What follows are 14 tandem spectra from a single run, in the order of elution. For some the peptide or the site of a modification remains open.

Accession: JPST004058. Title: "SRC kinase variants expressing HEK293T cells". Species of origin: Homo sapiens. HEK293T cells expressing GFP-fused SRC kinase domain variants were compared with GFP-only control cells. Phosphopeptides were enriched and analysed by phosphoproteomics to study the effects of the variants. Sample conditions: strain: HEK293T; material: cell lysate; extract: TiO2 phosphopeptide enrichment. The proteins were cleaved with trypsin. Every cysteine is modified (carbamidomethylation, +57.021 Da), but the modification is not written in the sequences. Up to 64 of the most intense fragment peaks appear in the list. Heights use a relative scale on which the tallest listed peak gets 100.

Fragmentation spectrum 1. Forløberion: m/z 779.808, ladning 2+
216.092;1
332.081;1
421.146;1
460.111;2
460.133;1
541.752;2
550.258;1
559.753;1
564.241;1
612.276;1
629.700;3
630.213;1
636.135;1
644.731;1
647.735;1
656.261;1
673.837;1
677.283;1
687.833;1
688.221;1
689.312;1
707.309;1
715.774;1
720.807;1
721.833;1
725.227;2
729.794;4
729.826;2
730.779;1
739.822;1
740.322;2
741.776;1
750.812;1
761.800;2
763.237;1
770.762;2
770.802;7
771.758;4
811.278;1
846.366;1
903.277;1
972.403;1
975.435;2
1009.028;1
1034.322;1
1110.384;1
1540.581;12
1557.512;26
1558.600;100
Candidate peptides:
1) SY[Phospho]EQHNGVDGNMK - 0.70
2) S[Phospho]YEQHNGVDGNMK - 0.20
The fragments leave the site open.
Ions assigned for the leading candidate:
mz,ion
564.241,y5
460.111,b3
725.227,b5
1110.384,b9
770.802,p-18^2+
1558.600,p

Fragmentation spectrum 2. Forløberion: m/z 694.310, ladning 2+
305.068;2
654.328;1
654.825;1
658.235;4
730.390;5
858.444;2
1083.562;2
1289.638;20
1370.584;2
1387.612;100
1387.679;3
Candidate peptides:
1) HS[Phospho]PQQPSNGSLR - 0.90
Formula: C53H87N20O22P
Calculated mass: 1386.6041 Da
Ions assigned:
mz,ion
730.390,y7
858.444,y8
1083.562,y10
305.068,b2
658.235,b5
1387.612,p

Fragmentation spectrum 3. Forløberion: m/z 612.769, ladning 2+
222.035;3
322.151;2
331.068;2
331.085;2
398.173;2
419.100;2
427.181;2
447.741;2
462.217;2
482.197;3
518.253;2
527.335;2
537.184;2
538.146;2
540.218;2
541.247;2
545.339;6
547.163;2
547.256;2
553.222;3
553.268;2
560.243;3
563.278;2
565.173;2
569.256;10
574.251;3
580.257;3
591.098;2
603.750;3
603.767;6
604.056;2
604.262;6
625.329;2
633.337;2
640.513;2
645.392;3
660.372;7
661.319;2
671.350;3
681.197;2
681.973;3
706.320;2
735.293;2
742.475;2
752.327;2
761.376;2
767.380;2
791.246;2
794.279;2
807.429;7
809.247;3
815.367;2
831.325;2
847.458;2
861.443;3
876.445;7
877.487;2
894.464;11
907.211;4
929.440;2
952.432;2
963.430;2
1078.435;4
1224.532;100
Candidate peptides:
1) SY[Phospho]SFDEIRK - 0.99
Formula: C51H78N13O20P
Calculated mass: 1223.5224 Da
Ions assigned:
mz,ion
545.339,y4
660.372,y5
807.429,y6
894.464,y7
447.741,y7^2+
569.256,y8^2+
331.068,b2
565.173,b4
809.247,b6
1078.435,b8
527.335,y4-18
876.445,y7-18
560.243,y8-18^2+
547.163,b4-18
791.246,b6-18
603.767,p-18^2+
604.262,p-17^2+
1224.532,p

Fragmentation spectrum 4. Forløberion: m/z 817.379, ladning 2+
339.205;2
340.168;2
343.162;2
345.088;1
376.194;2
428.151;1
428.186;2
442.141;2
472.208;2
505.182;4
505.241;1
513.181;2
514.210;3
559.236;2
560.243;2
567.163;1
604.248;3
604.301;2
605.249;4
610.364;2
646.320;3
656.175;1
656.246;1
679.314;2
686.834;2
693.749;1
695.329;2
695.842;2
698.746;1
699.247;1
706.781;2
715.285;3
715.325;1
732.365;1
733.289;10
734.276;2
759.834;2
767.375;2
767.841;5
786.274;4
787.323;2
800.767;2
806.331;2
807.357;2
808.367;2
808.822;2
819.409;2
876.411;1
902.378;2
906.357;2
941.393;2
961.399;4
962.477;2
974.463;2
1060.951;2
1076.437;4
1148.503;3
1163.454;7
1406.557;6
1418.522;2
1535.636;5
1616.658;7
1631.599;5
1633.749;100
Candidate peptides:
1) VKEESSY[Phospho]ILESNR - 0.75
2) VKEESS[Phospho]YILESNR - 0.05
3) VKEES[Phospho]SYILESNR - 0.05
The fragments leave the site open.
Ions assigned for the leading candidate:
mz,ion
376.194,y3
505.241,y4
1148.503,y9
1406.557,y11
767.841,y12^2+
339.205,b3-18
808.367,p-18^2+
1633.749,p

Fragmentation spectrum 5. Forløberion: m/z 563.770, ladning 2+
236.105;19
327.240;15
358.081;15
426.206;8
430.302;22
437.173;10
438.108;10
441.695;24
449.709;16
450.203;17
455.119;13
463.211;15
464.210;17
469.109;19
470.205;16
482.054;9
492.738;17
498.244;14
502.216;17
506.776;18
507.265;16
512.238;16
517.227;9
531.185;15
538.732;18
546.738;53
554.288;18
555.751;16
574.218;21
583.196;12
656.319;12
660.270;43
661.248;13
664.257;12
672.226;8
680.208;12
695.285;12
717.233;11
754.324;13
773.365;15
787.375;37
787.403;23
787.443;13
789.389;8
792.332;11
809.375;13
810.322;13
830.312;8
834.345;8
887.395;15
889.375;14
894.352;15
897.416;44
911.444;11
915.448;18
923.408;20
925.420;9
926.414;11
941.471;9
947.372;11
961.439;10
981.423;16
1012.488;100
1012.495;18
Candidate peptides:
1) NPQNY[Phospho]LLGK - 0.99
Formula: C47H76N13O17P
Calculated mass: 1125.5220 Da
Ions assigned:
mz,ion
430.302,y4
787.375,y6
915.448,y7
1012.488,y8
810.322,b6
923.408,b7
449.709,y7-17^2+
437.173,b4-17
680.208,b5-17
470.205,int. Y[Phospho]LL
583.196,int. PQNY[Phospho]

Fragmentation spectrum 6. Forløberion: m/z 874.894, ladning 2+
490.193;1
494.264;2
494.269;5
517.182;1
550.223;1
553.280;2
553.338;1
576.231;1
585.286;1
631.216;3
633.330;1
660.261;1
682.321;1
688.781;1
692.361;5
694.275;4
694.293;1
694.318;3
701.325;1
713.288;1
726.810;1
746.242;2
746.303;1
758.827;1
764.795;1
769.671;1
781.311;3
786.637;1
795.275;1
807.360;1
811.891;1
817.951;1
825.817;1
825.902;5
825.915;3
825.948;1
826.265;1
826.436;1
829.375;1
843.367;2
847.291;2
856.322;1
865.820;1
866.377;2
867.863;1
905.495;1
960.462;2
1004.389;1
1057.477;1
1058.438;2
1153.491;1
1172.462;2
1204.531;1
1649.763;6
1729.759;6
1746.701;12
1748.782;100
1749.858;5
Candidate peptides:
1) GKY[Phospho]SDDTPLPTPSYK - 0.80
2) GKYS[Phospho]DDTPLPTPSYK - 0.10
The fragments leave the site open.
Ions assigned for the leading candidate:
mz,ion
494.264,y4
692.361,y6
631.216,b5
746.242,b6
847.291,b7
825.902,p-98^2+
866.377,p-17^2+
1748.782,p

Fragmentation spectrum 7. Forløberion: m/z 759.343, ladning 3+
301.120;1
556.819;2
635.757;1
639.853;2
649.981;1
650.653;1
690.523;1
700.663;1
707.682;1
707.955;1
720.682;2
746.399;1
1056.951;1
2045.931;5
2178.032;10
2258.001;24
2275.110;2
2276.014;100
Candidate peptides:
1) ETSEGKTS[Phospho]PS[Phospho]PIRIEEEVK - 0.35
2) ETS[Phospho]EGKTSPS[Phospho]PIRIEEEVK - 0.10
3) ET[Phospho]SEGKTSPS[Phospho]PIRIEEEVK - 0.05
4) ETSEGKT[Phospho]SPS[Phospho]PIRIEEEVK - 0.05
5) another sequence or form - 0.45
The fragments leave the site open.
Ions assigned for the leading candidate:
mz,ion
746.399,y6
556.819,y9^2+
2045.931,y17
639.853,y11-98^2+
1056.951,b18-17^2+
2276.014,p

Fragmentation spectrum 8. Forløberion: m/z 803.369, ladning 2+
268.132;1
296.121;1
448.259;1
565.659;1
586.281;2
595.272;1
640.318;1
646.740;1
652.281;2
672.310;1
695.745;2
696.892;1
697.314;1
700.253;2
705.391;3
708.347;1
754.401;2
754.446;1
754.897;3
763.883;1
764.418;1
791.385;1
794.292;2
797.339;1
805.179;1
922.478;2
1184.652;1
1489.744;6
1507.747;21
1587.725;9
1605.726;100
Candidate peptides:
1) RGS[Phospho]LTLTISGES[Phospho]PK - 0.35
2) RGSLT[Phospho]LTISGES[Phospho]PK - 0.15
3) RGS[Phospho]LTLTIS[Phospho]GESPK - 0.05
4) another sequence or form - 0.45
The fragments leave the site open.
Ions assigned for the leading candidate:
mz,ion
797.339,y7
708.347,b6
922.478,b8
586.281,y6-98
791.385,b7-18
1605.726,p

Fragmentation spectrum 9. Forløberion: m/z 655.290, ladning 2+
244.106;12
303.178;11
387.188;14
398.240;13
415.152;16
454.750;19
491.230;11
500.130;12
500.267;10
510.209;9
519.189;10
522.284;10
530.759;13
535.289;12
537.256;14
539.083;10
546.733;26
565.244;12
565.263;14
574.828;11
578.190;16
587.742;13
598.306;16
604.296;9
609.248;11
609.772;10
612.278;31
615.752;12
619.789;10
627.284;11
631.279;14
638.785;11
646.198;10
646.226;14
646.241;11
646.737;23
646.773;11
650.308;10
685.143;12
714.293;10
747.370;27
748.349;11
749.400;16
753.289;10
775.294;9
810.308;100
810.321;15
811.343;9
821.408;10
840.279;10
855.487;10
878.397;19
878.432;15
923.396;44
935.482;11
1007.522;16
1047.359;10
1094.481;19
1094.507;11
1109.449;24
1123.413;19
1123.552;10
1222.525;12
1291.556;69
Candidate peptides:
1) SLGELGY[Phospho]ESFK - 0.99
Formula: C56H85N12O22P
Calculated mass: 1308.5639 Da
Ions assigned:
mz,ion
753.289,y5
810.308,y6
923.396,y7
1109.449,y9
1222.525,y10
387.188,b4
500.267,b5
646.773,p-17^2+

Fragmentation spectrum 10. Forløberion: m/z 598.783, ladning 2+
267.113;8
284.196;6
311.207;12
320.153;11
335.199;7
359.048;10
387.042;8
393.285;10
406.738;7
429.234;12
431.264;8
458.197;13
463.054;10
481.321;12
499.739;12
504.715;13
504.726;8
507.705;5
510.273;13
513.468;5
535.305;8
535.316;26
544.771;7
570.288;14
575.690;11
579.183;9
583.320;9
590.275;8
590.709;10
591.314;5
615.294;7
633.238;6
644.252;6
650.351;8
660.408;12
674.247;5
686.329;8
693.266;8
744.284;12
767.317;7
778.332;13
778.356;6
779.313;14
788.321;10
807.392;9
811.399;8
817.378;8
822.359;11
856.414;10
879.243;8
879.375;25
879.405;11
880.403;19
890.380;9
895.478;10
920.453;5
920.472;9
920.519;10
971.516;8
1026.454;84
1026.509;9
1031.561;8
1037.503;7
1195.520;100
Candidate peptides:
1) GLFTY[Phospho]SLSTK - 0.99
Formula: C52H82N11O19P
Calculated mass: 1195.5526 Da
Ions assigned:
mz,ion
335.199,y3
535.305,y5
778.332,y6
879.375,y7
1026.454,y8
504.726,y8-18^2+
644.252,b5-18
590.275,p-17^2+
579.183,int. FTY[Phospho]S

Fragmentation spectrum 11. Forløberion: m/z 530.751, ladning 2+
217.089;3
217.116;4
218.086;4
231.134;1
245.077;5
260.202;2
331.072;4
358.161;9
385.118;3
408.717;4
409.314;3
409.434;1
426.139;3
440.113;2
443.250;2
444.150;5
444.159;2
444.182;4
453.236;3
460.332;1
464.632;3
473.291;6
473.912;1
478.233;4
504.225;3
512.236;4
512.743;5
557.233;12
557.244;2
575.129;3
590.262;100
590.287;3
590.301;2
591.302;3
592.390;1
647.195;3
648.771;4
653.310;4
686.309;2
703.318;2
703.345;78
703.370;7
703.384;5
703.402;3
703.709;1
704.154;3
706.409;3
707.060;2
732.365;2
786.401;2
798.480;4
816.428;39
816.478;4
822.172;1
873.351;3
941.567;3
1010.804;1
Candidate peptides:
1) DELLSY[Phospho]IK - 0.90
Formula: C45H74N9O18P
Calculated mass: 1059.4889 Da
Ions assigned:
mz,ion
590.262,y4
703.345,y5
816.428,y6
408.717,y6^2+
245.077,b2
358.161,b3
453.236,b4-18
331.072,int. SY[Phospho]
443.250,int. ELLS

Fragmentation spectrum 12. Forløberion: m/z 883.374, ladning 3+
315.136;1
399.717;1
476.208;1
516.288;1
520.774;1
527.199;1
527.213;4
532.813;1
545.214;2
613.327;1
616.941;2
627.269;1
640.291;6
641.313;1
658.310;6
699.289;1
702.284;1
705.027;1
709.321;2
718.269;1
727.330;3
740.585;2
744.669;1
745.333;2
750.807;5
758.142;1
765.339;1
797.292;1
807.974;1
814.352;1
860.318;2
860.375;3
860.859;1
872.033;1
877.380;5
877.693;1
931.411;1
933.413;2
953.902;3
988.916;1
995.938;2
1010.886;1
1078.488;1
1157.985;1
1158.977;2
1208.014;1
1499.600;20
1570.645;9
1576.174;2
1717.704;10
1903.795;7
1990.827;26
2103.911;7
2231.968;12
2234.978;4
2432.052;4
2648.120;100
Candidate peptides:
1) ESEAQISWFAPEDHGY[Phospho]GTEVSTK - 0.90
Formula: C113H163N28O44P
Calculated mass: 2647.1116 Da
Ions assigned:
mz,ion
1499.600,y13
1570.645,y14
1717.704,y15
1903.795,y16
1990.827,y17
2103.911,y18
2231.968,y19
2432.052,y21
545.214,b5
658.310,b6
745.333,b7
931.411,b8
1078.488,b9
814.352,b14^2+
1208.014,y21-17^2+
527.213,b5-18
640.291,b6-18
727.330,b7-18
877.380,p-18^3+
877.693,p-17^3+
2648.120,p

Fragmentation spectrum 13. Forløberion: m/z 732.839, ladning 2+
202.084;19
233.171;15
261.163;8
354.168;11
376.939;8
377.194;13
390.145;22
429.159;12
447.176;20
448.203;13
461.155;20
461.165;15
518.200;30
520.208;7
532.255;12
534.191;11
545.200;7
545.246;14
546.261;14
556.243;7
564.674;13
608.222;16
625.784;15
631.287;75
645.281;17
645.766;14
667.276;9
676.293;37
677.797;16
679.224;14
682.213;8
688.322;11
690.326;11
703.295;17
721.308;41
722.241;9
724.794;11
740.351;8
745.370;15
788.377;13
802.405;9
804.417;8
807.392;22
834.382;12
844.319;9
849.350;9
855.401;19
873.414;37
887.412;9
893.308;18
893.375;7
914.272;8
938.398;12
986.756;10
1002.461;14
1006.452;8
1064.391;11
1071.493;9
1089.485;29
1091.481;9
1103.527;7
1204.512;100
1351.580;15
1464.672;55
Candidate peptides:
1) IFDSEEILAGY[Phospho]K - 0.99
Formula: C64H98N13O24P
Calculated mass: 1463.6585 Da
Ions assigned:
mz,ion
390.145,y2
518.200,y4
631.287,y5
873.414,y7
1002.461,y8
1089.485,y9
545.246,y9^2+
1204.512,y10
1351.580,y11
676.293,y11^2+
261.163,b2
721.308,b6
834.382,b7
855.401,y7-18
1071.493,y9-18
667.276,y11-18^2+
703.295,b6-18
1464.672,p

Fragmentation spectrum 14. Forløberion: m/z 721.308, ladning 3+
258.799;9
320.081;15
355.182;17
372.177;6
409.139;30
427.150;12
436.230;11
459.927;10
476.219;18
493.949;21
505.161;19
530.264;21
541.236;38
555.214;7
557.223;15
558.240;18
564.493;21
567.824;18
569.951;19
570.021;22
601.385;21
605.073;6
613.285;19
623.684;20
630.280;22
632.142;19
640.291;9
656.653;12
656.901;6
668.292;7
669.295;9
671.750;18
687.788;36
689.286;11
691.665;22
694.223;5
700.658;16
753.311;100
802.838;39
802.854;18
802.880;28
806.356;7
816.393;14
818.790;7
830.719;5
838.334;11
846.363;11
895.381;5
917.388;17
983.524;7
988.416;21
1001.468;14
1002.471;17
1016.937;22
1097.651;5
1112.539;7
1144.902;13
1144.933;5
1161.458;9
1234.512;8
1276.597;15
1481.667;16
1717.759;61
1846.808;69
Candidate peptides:
1) EGEELVMDEEAYVLY[Phospho]HR - 0.98
Formula: C91H137N22O35PS
Calculated mass: 2160.9075 Da
Ions assigned:
mz,ion
555.214,y3
668.292,y4
1001.468,y7
630.280,y9^2+
687.788,y10^2+
753.311,y11^2+
802.838,y12^2+
1717.759,y13
1846.808,y14
988.416,y15^2+
1016.937,y16^2+
558.240,b5
1161.458,b10
427.150,b4-18
372.177,int. EEL
505.161,int. MDEE
1002.471,y7 13C